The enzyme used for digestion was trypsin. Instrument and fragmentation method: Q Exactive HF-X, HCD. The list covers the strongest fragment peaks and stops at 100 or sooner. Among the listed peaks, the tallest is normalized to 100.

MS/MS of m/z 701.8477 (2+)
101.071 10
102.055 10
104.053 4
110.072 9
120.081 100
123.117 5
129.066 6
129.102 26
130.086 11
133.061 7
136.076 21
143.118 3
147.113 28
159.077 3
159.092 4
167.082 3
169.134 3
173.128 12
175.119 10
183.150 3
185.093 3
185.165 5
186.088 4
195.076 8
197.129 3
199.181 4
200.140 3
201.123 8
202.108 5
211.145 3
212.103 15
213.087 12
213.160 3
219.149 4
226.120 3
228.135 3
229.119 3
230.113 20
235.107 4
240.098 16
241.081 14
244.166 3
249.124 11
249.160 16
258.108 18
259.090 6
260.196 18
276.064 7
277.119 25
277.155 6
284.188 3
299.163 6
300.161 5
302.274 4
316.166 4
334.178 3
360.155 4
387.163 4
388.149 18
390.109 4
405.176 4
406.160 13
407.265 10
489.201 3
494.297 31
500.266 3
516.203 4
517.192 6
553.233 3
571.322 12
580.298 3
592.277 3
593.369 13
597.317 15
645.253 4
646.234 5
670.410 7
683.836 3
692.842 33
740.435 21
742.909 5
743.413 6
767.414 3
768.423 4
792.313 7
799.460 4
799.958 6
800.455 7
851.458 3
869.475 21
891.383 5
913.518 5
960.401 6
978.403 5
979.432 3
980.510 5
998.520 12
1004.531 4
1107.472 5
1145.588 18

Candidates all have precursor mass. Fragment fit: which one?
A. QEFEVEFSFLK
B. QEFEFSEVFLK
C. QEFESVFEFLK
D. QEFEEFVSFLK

Option D.

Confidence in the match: very strong, 99%
Fragment assignments: [(147.113, "y1"), (260.196, "y2"), (407.265, "y3"), (494.297, "y4"), (593.369, "y5"), (740.435, "y6"), (869.475, "y7"), (998.520, "y8"), (1145.588, "y9"), (258.108, "b2"), (405.176, "b3"), (129.102, "y1-H2O"), (130.086, "y1-NH3"), (980.510, "y8-H2O"), (240.098, "b2-H2O"), (241.081, "b2-NH3"), (387.163, "b3-H2O"), (388.149, "b3-NH3"), (516.203, "b4-H2O"), (517.192, "b4-NH3"), (645.253, "b5-H2O"), (646.234, "b5-NH3"), (792.313, "b6-H2O"), (891.383, "b7-H2O"), (101.071, "a1"), (230.113, "a2"), (692.842, "prec-H2O^2"), (235.107, "internal SF"), (249.124, "internal EF-CO"), (277.119, "internal EF"), (316.166, "internal FVS-H2O"), (334.178, "internal FVS"), (406.160, "internal EFE"), (553.233, "internal FEEF"), (102.055, "Imm-E"), (120.081, "Imm-F")]